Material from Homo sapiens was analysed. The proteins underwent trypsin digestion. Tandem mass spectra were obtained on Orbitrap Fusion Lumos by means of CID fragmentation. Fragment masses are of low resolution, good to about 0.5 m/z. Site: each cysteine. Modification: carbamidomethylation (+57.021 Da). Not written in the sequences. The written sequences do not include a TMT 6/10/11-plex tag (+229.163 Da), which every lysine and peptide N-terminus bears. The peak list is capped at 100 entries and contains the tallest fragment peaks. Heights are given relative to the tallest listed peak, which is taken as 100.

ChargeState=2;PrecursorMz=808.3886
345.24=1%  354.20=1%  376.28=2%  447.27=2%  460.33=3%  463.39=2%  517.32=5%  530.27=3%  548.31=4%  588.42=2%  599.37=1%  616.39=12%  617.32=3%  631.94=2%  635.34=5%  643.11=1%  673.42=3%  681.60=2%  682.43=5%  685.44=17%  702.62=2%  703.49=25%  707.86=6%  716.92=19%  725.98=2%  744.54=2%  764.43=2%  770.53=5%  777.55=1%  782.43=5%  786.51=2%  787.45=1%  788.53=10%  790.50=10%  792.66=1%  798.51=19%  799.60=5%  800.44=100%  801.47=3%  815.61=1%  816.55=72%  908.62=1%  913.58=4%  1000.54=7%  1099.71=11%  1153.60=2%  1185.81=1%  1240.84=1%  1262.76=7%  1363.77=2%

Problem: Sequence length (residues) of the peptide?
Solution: 13 residues long.

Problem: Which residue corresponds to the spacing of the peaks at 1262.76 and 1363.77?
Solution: The gap amounts to 101.01; the matching residue is threonine (T) at residue mass 101.05.

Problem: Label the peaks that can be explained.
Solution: 800.44 [y7], 1000.54 [y9 +SI], 460.33 [b2 +DD], 616.39 [b4 +GV], 816.55 [b6 +SI], 1262.76 [b10], 1363.77 [b11 +T], 782.43 [y7-H2O], 798.51 [b6-H2O], 788.53 [a6], 685.44 [b5-H2O or y6-H2O], 703.49 [b5 or y6], 1099.71 [y10 or b9], 617.32 [b4 isotope], 801.47 [y7 isotope]

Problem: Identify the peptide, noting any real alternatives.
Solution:
1. DDGVSIPGEYTSF	very high

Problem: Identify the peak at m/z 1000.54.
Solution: The peak at m/z 1000.54 is y9: the last 9 residues (SIPGEYTSF), charge 1+.

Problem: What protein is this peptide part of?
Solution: Protein arginine N-methyltransferase 5 (PRMT5, O14744), residues 459 to 471.